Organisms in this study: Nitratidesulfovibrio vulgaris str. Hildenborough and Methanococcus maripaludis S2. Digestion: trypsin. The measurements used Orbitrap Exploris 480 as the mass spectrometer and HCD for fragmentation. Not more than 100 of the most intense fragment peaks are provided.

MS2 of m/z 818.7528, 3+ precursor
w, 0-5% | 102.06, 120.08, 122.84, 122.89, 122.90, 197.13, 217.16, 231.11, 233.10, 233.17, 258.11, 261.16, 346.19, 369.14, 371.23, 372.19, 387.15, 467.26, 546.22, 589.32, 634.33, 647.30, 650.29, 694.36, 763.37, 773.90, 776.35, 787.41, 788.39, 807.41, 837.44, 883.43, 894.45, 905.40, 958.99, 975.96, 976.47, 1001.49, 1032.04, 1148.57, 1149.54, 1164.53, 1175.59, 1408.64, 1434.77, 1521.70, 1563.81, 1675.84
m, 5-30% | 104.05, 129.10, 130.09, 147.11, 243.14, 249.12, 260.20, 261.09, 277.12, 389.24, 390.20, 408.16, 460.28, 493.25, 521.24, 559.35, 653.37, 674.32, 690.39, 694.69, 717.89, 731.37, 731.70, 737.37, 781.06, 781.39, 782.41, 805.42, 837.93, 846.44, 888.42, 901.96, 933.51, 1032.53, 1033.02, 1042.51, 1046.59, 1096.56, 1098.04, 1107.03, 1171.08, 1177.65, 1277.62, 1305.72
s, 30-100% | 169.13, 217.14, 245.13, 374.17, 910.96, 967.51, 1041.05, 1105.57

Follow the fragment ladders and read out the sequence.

Taking the precursor at m/z 818.7528 with its charge of 3+, we get a neutral mass of 2453.237 Da.

y-ion ladder, read starting at the C-terminus, from H2O plus a proton (19.018):
y1 147.11: +128.09 = K
y2 260.20: +113.09 = L/I
y3 389.24: +129.04 = E
y4 460.28: +71.04 = A
y5 559.35: +99.07 = V
y6 690.39: +131.04 = M
y7 805.42: +115.03 = D
y8 933.51: +128.09 = K
y9 1046.59: +113.08 = L/I
y10 1177.65: +131.06 = M
y12 1434.77: +257.12 = a gap (could be A + W, or E + K, or E + Q, in either order)
y13 1563.81: +129.04 = E
Whole peptide (MH+) minus the last y ion: 890.43 = an unresolved gap

b ions: N-terminus first, starting mass one proton (1.007):
b2 245.13: +244.12 = a gap (could be F + P, or L/I + M, in either order)
b3 374.17: +129.04 = E
b4 521.24: +147.07 = F
b5 634.33: +113.09 = L/I
b6 763.37: +129.04 = E
b 1277.62: +514.25 = an unresolved gap

The complement of y 1563.81 lies 128.07 from b 763.37: Q

Partial sequence: [gap 244.12]EFLEQE[gap 257.12]MLKDMVAELK. Any L could be I.

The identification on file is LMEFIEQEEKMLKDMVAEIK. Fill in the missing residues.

LM accounts for the 244.12 gap (calc. 244.125).
EK accounts for the 257.12 gap (calc. 257.138).
The whole peptide comes to 2453.226 Da, against 2453.237 measured.

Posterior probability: 0.99
Annotation: 102.06 E immonium | 104.05 M immonium | 120.08 F immonium | 129.10 y1-18 | 130.09 y1-17 | 147.11 y1 | 217.14 a2 | 231.11 MV internal | 233.10 ME-28 internal | 233.17 FI-28 internal | 243.14 IE internal | 245.13 b2 | 249.12 EF-28 internal | 258.11 EQ internal | 260.20 y2 | 261.09 ME internal | 261.16 FI internal | 277.12 EF internal | 346.19 a3 | 369.14 EQE-18 internal | 371.23 y3-18 | 372.19 EFI-18 internal | 374.17 b3 | 387.15 EQE internal | 389.24 y3 | 390.20 EFI internal | 408.16 MEF internal | 460.28 y4 | 467.26 y8(2+) | 493.25 a4 | 521.24 b4 | 559.35 y5 | 589.32 y10(2+) | 634.33 b5 | 653.37 y11(2+) | 690.39 y6 | 694.36 y17(3+) | 694.69 y17(3+) M+1 | 717.89 y12(2+) | 737.37 y18(3+) | 763.37 b6 | 773.90 y13-17(2+) | 781.06 y19(3+) | 782.41 y13(2+) | 787.41 y7-18 | 788.39 y7-17 | 805.42 y7 | 837.44 y14-18(2+) | 837.93 y14-17(2+) | 846.44 y14(2+) | 901.96 y15-18(2+) | 910.96 y15(2+) | 933.51 y8 | 958.99 y16-17(2+) | 967.51 y16(2+) | 1032.04 y17-18(2+) | 1032.53 y17-17(2+) | 1041.05 y17(2+) | 1046.59 y9 | 1096.56 y18-18(2+) | 1098.04 b18(2+) | 1105.57 y18(2+) | 1171.08 y19(2+) | 1177.65 y10 | 1277.62 b10 | 1305.72 y11 | 1408.64 b11 | 1434.77 y12 | 1563.81 y13